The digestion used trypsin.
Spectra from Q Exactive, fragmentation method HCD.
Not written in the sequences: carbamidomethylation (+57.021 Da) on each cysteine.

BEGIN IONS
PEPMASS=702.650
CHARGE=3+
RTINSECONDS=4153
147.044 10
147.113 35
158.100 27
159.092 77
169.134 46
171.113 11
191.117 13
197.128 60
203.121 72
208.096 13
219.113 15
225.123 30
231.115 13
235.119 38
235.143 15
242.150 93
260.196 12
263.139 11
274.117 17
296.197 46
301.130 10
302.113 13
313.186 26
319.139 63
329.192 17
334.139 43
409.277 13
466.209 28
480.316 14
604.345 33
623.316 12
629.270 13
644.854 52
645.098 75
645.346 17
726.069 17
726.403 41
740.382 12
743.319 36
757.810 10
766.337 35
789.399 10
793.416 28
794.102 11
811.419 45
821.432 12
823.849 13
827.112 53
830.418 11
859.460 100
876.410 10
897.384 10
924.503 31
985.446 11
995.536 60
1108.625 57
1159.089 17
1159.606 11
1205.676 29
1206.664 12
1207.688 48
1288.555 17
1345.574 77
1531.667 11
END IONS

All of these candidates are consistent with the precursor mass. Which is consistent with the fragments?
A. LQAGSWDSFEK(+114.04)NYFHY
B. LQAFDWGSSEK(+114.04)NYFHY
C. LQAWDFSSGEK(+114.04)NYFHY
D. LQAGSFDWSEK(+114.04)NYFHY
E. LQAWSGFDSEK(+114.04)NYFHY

LQAFDWGSSEK(+114.04)NYFHY, choice B.

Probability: 99%
Annotation: 319.139 = y2, 466.209 = y3, 629.270 = y4, 743.319 = y5, 985.446 = y6, 1288.555 = y9, 1345.574 = y10, 1531.667 = y11, 766.337 = y11++, 823.849 = y12++, 897.384 = y13++, 242.150 = b2, 313.186 = b3, 301.130 = y2-H2O, 757.810 = y11-NH3++, 225.123 = b2-NH3, 334.139 = internal AFD, 159.092 = immonium W